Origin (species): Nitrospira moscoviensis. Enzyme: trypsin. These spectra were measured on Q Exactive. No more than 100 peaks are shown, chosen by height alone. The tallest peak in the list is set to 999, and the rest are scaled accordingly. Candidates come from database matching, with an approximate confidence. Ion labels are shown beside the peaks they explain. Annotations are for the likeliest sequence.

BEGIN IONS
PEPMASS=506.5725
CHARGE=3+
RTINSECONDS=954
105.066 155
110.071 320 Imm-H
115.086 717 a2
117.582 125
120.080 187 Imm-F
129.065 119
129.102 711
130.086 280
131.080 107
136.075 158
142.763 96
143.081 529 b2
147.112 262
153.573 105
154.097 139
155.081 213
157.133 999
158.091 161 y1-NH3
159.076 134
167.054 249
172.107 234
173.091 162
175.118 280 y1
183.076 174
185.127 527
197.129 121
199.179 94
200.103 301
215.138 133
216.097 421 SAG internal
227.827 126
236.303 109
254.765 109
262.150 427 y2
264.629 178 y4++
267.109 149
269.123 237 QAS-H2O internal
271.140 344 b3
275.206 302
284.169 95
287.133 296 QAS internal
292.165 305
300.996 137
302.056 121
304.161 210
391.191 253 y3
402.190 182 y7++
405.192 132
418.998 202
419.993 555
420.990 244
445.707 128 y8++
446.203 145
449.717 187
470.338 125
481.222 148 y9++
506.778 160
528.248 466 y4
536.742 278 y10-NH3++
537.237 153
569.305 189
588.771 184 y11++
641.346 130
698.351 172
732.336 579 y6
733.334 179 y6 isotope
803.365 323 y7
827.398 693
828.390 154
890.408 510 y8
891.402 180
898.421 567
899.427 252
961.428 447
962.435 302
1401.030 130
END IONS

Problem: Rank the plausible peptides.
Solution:
1. AAQASQASAGFHESR (confidence 99%)